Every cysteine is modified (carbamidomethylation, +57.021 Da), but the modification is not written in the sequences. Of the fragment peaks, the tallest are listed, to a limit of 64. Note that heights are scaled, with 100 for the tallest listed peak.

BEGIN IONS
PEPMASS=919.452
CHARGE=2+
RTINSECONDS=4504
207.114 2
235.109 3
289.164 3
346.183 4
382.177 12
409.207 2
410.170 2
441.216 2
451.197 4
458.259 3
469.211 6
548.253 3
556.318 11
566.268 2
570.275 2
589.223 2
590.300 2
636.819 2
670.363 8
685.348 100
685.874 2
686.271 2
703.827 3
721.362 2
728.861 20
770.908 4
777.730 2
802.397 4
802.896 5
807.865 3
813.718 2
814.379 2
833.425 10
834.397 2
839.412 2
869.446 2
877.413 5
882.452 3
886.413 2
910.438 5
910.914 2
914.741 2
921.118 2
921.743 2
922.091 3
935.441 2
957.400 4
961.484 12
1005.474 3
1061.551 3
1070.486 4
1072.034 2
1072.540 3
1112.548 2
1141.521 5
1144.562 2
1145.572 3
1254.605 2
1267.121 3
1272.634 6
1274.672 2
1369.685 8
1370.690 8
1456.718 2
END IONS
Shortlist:
1) SFFSPPDVQYNPLGGGR (prob. 0.99)
Modified residues: none
Chemical formula: C84H120N22O25
Cleavages seen: 10 of 16
Precursor neutral mass: 1836.889 Da
Order not fixed by the main ion series: S1-F2, P6-V8, P12-L13, G15-R17
Peak assignments: 207.114 = a2, 235.109 = b2, 289.164 = y3, 346.183 = y4, 382.177 = b3, 409.207 = internal PPDV, 441.216 = a4, 451.197 = b4-18, 469.211 = b4, 548.253 = b5-18, 556.318 = y6, 566.268 = b5, 636.819 = y12(2+), 670.363 = y7, 685.348 = y13(2+), 728.861 = y14(2+), 802.397 = y15(2+), 802.896 = y15(2+) 13C, 833.425 = y8, 877.413 = b8, 910.438 = prec-18(2+), 961.484 = y9, 1005.474 = b9, 1272.634 = y12, 1369.685 = y13, 1370.690 = y13 13C, 1456.718 = y14

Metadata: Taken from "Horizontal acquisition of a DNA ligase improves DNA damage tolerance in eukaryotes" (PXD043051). The sample is from Adineta vaga. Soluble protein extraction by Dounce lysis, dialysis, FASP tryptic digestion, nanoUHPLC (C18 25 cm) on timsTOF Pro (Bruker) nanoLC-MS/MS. The sample: material: whole animal soluble protein extract. Proteins were proteolysed with trypsin. MS/MS acquired on timsTOF Pro.